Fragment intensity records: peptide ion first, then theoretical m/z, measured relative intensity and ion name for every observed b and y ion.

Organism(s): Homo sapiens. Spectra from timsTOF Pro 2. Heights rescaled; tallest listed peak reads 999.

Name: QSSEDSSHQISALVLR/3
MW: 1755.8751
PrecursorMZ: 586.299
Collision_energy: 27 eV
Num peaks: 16
288.203 404 y2+
329.716 513 y6++
450.287 486 y8++
550.236 472 b10++
562.333 459 y10++
571.393 267 y5+
605.849 547 y11++
658.425 938 y6+
663.362 527 y12++
727.884 999 y13++
771.400 157 y14++
771.509 370 y7+
814.916 445 y15++
858.322 75 b8+
899.567 178 y8+
1036.626 329 y9+

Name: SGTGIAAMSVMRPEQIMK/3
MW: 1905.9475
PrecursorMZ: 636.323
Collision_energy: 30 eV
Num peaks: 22
278.153 143 y2+
303.130 286 b4+
391.237 166 y3+
416.214 146 b5+
487.251 244 b6+
558.288 118 b7+
566.304 180 y9++
609.820 188 y10++
630.315 564 b13++
675.341 449 y11++
689.329 98 b8+
710.859 693 y12++
745.391 393 y6+
746.378 999 y13++
802.920 356 y14++
815.408 160 b16++
831.430 727 y15++
881.954 152 y16++
910.465 160 y17++
1032.533 34 y8+
1218.633 90 y10+
1349.674 28 y11+

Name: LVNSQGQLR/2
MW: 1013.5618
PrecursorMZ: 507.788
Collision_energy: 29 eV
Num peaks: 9
288.203 118 y2+
327.203 153 b3+
414.235 99 b4+
416.262 61 y3+
473.283 468 y4+
601.342 416 y5+
688.374 510 y6+
802.417 999 y7+
901.485 283 y8+

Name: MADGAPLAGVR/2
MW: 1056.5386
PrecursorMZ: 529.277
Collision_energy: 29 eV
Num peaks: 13
318.112 133 b3+
331.209 116 y3+
375.133 208 b4+
402.246 190 y4+
446.170 172 b5+
515.330 160 y5+
612.383 999 y6+
683.420 172 y7+
727.344 196 b8+
740.441 199 y8+
855.468 317 y9+
883.434 39 b10+
926.505 359 y10+

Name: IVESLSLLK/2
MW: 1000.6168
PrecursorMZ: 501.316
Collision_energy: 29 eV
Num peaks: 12
213.160 130 b2+
260.197 164 y2+
342.202 110 b3+
373.281 134 y3+
429.234 106 b4+
460.313 202 y4+
573.397 54 y5+
629.350 60 b6+
660.429 276 y6+
742.435 50 b7+
789.472 999 y7+
888.540 376 y8+

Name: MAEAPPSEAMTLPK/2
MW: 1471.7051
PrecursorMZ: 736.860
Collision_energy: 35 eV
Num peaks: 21
332.127 414 b3+
357.250 115 y3+
403.165 740 b4+
458.297 82 y4+
500.217 210 b5+
589.338 144 y5+
597.270 109 b6+
660.375 140 y6+
684.302 102 b7+
789.417 51 y7+
813.345 124 b8+
876.450 55 y8+
884.382 64 b9+
973.502 430 y9+
1015.422 82 b10+
1070.555 999 y10+
1116.470 146 b11+
1141.592 106 y11+
1229.554 24 b12+
1270.635 106 y12+
1341.672 66 y13+

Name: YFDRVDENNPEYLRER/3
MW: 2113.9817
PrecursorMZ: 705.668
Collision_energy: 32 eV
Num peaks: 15
304.162 999 y2+
460.263 468 y3+
520.228 572 b8++
595.799 239 y9++
660.321 343 y10++
681.336 229 b5+
736.410 677 y5+
767.368 562 y12++
796.362 541 b6+
865.453 510 y6+
925.405 489 b7+
962.505 635 y7+
970.942 552 b15++
1039.448 468 b8+
1153.491 552 b9+

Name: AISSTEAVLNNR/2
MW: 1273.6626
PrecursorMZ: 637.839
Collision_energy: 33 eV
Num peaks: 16
272.160 273 b3+
289.162 218 y2+
403.205 222 y3+
460.240 248 b5+
516.289 474 y4+
589.283 179 b6+
615.357 619 y5+
660.320 491 b7+
686.394 999 y6+
759.388 226 b8+
815.437 743 y7+
872.472 184 b9+
916.485 111 y8+
1003.517 662 y9+
1090.549 858 y10+
1100.558 43 b11+

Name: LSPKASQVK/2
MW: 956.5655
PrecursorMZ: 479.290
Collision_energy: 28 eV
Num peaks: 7
246.181 415 y2+
426.271 295 b4+
461.272 183 y4+
497.308 464 b5+
532.309 619 y5+
712.399 999 b7+
811.467 478 b8+

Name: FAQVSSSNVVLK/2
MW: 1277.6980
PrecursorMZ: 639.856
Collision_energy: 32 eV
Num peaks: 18
347.171 379 b3+
359.265 91 y3+
446.240 352 b4+
458.334 155 y4+
533.272 130 b5+
572.377 81 y5+
620.304 97 b6+
659.409 279 y6+
707.336 85 b7+
746.441 203 y7+
821.379 56 b8+
833.473 999 y8+
920.447 74 b9+
932.541 589 y9+
1019.516 145 b10+
1060.600 134 y10+
1131.637 70 y11+
1132.600 50 b11+

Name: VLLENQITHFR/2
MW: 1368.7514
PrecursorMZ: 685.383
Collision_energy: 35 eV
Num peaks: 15
213.160 523 b2+
322.187 323 y2+
326.244 323 b3+
455.286 288 b4+
459.246 776 y3+
560.294 999 y4+
569.329 405 b5+
673.378 658 y5+
697.388 411 b6+
801.437 564 y6+
810.472 247 b7+
915.480 976 y7+
1044.522 676 y8+
1157.606 59 y9+
1270.690 59 y10+

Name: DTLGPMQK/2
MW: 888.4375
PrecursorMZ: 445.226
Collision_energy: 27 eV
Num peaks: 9
217.082 233 b2+
275.171 257 y2+
387.187 178 b4+
406.212 269 y3+
503.265 675 y4+
560.286 999 y5+
673.370 648 y6+
743.339 174 b7+
774.418 39 y7+